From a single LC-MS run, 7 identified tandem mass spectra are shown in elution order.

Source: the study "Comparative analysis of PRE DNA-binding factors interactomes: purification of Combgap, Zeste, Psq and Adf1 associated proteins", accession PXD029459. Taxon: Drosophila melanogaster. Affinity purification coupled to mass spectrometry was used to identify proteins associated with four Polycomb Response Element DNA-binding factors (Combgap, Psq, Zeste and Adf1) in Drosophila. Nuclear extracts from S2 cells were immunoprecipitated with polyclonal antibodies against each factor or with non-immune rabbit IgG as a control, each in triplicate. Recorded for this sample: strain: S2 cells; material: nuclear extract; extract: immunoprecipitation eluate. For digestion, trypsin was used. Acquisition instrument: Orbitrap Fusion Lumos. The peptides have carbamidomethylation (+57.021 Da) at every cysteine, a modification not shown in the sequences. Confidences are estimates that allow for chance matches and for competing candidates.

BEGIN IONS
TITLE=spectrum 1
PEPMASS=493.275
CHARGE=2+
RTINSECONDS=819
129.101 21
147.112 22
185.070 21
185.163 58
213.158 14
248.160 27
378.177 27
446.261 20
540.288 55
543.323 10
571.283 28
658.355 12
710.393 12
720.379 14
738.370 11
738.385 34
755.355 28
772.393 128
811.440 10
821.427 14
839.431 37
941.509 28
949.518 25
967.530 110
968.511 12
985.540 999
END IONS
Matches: {"RAPNTPTTK": 0.90}
Explained intensity: 71%
Annotated peaks: precursor (985.540), b_5 (540.288), b_8 (839.431), b_7 (738.385), y_2 (248.160), y_1 (147.112), y_1-18 (129.101), y_4 (446.261), b_7-18 (720.379), b_8-18 (821.427), a_7 (710.393), y_8-18 (811.440)

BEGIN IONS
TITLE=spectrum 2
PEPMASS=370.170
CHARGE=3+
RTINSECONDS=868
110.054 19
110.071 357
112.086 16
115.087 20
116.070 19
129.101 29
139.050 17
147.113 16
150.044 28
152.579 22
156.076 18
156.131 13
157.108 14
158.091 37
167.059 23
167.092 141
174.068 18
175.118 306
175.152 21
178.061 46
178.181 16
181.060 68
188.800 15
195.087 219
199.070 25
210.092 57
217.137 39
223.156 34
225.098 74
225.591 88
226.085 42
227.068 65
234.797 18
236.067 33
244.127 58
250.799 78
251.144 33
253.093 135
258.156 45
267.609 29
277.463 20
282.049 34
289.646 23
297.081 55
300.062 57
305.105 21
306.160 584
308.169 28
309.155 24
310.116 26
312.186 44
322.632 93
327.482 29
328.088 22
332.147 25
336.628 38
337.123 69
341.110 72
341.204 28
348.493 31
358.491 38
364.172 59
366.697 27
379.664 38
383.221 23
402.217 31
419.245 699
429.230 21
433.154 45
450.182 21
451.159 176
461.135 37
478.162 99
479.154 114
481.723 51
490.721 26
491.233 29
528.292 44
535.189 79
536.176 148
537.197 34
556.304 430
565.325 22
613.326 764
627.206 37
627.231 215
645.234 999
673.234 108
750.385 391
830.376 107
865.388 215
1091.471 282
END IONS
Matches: {"QDDHGHIMR": 0.99}
Explained intensity: 57%
Annotated peaks: y_5 (613.326), y_3 (419.245), y_2 (306.160), y_4 (556.304), y_6 (750.385), immonium H (110.071), y_1 (175.118), internal HG (195.087), b_5-17 (536.176), internal HG-28 (167.092), internal DH (253.093), b_4-17 (479.154), b_6-17 (673.234), b_5-18 (535.189), y_6^3 (250.799), internal DH-28 (225.098), b_3-18 (341.110), b_6-17^2 (337.123), b_2-17 (227.068), precursor-18^3 (364.172), b_2-18 (226.085), b_6-18^2 (336.628), y_1-17 (158.091), y_3-17 (402.217), y_8^3 (327.482), y_8^2 (490.721), internal DHG (310.116), internal HGH (332.147), immonium R-17 (112.086), y_1-18 (157.108)

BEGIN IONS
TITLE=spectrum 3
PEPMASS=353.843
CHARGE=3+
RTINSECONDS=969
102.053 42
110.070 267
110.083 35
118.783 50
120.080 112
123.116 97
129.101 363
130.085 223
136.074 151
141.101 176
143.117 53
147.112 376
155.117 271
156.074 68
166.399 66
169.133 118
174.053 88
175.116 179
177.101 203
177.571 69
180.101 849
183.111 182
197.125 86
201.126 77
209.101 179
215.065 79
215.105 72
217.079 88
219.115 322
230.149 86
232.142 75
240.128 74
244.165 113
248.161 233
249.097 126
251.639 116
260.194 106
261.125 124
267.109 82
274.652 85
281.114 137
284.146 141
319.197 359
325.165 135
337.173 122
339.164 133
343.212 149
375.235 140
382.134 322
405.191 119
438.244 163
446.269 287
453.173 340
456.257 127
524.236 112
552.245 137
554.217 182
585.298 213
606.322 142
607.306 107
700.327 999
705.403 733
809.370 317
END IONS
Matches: {"LM[+15.9949]VDEHATK": 0.99}
Explained intensity: 37%
Annotated peaks: y_6 (700.327), y_1 (147.112), y_1-18 (129.101), y_3 (319.197), internal DEHA (453.173), internal DEH (382.134), immonium H (110.070), y_2 (248.161), y_1-17 (130.085), y_5 (585.298), y_4-18 (438.244), y_5-18^2 (284.146), y_4 (456.257), b_2 (261.125), y_2-18 (230.149)

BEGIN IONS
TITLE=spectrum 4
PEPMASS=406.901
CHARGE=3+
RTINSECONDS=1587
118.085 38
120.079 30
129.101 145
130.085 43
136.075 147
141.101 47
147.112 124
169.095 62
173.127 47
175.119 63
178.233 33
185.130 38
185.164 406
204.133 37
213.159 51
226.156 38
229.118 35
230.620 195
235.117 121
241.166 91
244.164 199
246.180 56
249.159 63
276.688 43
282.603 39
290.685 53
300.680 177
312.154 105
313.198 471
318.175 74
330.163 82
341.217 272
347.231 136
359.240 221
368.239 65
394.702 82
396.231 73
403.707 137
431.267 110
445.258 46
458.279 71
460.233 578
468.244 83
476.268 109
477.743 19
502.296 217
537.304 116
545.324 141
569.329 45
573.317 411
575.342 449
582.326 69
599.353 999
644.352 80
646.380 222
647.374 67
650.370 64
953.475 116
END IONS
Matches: {"RGVM[+15.9949]LAVETVK": 0.99}
Explained intensity: 41%
Annotated peaks: b_4 (460.233), b_3 (313.198), y_5 (575.342), b_5 (573.317), y_6 (646.380), b_4^2 (230.620), y_1-18 (129.101), a_5 (545.324), y_3 (347.231), y_1 (147.112), y_4 (476.268), internal VET-18 (312.154), internal VET (330.163), b_6 (644.352), y_2 (246.180), y_1-17 (130.085)

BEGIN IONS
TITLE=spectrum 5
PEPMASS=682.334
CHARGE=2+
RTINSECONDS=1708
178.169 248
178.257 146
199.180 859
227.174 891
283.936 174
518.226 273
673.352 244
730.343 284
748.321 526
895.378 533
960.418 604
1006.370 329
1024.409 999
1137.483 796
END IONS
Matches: {"LLIEM[+15.9949]TENCPK": 0.90}
Explained intensity: 67%
Annotated peaks: y_8 (1024.409), b_2 (227.174), a_2 (199.180), y_9 (1137.483), y_7 (895.378), y_6 (748.321)

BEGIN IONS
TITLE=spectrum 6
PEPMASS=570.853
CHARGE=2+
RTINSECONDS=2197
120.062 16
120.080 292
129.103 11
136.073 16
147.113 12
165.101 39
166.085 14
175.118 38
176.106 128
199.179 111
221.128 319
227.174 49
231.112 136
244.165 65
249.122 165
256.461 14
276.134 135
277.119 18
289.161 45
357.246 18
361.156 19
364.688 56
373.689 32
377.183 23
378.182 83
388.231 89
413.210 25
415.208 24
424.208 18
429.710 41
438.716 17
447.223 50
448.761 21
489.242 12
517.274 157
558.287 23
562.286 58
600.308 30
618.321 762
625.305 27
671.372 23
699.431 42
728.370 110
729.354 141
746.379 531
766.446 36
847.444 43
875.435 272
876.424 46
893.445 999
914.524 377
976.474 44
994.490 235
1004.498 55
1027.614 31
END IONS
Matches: {"ILSQTQILPK": 0.90}
Explained intensity: 13%
Annotated peaks: y_8 (914.524), a_2 (199.179), y_2 (244.165), b_2 (227.174), y_6 (699.431), b_7-18 (766.446), y_9 (1027.614), b_6 (671.372), y_8-18^2 (448.761), y_3 (357.246), y_1 (147.113), y_1-18 (129.103)
Likely co-fragmented peptide: FTFQTEVNR, charge 2, m/z 571.29; its peaks: y_1 (175.118), b_2 (249.122), y_2 (289.161), y_3 (388.231), y_4 (517.274), y_5 (618.321), y_6 (746.379), y_7 (893.445), y_8 (994.490)

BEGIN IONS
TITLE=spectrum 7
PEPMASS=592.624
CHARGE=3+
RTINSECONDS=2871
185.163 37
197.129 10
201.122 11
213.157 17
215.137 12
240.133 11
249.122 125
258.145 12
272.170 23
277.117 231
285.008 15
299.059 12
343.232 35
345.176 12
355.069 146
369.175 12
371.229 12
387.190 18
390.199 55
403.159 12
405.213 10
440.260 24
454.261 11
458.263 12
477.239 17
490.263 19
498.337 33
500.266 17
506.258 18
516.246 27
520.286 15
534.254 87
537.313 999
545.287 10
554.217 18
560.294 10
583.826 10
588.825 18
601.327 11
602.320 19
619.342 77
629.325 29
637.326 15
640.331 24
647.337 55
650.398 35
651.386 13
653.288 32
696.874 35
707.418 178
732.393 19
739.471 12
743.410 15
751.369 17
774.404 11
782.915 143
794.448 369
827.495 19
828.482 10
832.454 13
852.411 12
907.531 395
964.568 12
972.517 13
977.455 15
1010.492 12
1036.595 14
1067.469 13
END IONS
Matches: {"SHDDVVLSATNFVSER": 0.90}
Explained intensity: 3%
Annotated peaks: b_6 (653.288), y_4 (490.263), b_5 (554.217), y_6 (751.369), y_5 (637.326), y_7 (852.411), y_9 (1010.492)